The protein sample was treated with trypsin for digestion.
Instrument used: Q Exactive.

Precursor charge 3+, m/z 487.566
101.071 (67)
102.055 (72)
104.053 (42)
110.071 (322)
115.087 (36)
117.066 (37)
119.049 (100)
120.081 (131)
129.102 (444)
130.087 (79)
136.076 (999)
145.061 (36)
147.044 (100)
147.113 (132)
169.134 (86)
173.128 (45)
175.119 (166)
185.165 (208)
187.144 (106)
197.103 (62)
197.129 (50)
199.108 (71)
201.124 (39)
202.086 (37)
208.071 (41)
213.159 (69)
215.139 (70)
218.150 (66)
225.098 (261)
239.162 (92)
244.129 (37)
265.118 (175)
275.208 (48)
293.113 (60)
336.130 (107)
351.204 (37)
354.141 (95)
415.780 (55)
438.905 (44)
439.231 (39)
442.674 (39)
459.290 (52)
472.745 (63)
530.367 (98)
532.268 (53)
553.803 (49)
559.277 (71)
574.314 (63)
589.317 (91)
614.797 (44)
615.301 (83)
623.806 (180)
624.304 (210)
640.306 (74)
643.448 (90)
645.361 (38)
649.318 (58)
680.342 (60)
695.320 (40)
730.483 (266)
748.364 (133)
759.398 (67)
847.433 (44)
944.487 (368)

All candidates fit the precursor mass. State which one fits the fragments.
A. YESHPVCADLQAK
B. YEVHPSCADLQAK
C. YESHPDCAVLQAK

Pick A, YESHPVCADLQAK.

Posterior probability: 99%
Assignments: Imm-Q (101.071) | Imm-E (102.055) | Imm-H (110.071) | y1-H2O (129.102) | y1-NH3 (130.087) | Imm-Y (136.076) | y1 (147.113) | int(PV-CO) (169.134) | int(SH-CO) (197.103) | int(PV) (197.129) | y2-NH3 (201.124) | y2 (218.150) | int(SH) (225.098) | a2 (265.118) | b2 (293.113) | int(ESH-H2O) (336.130) | int(ESH) (354.141) | y4 (459.290) | y9(2+) (472.745) | y10-H2O(2+) (532.268) | y5 (574.314) | y12-H2O(2+) (640.306) | y6 (645.361) | y12(2+) (649.318) | b6-H2O (695.320) | y7 (748.364) | y8 (847.433) | y9 (944.487)